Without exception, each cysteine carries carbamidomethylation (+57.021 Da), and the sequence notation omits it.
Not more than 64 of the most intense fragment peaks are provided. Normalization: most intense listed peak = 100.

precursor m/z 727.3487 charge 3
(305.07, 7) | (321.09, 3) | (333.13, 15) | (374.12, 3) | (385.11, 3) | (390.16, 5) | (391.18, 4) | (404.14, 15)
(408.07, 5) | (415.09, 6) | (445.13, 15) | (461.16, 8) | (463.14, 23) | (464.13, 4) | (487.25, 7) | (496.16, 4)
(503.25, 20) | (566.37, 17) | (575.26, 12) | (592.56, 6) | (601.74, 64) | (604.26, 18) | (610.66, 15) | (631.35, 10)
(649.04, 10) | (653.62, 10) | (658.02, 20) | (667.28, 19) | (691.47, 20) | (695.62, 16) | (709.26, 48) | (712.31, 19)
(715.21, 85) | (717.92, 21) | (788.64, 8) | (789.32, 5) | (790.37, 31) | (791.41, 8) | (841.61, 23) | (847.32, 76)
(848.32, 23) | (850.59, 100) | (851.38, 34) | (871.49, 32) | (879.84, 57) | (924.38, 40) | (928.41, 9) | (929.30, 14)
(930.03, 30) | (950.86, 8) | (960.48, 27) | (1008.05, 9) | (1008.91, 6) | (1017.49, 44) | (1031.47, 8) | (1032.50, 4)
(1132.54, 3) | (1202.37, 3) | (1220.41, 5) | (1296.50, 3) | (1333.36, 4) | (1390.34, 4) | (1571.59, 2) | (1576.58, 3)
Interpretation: M[+15.9949]FPYCRYWITGLDSNLK (probable)
Bond coverage: 6 of 16 | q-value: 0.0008 | Neutral mass: 2179.024 Da
Annotated peaks: 461.16 = y4, 847.32 = y8, 960.48 = y9 +I, 715.21 = b5, 871.49 = b6 +R, 1220.41 = b8 +YW, 610.66 = b8++, 1333.36 = b9 +I, 667.28 = b9++, 717.92 = b10++ +T, 415.09 = y8-H2O++, 1008.05 = y16-H2O++, 1202.37 = b8-H2O, 601.74 = b8-H2O++, 709.26 = b10-H2O++ or b10-NH3++, 1017.49 = b16++ or y16++, 848.32 = y8 iso1

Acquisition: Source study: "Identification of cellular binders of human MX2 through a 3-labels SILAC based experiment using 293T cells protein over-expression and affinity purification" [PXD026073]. The sample was prepared from Homo sapiens. Conditions of this sample: strain: 293T; material: cell lysate; extract: streptavidin affinity purification. The protease here was trypsin. Instrument = LTQ Orbitrap Velos. Fragment masses are of low resolution, good to about 0.5 m/z.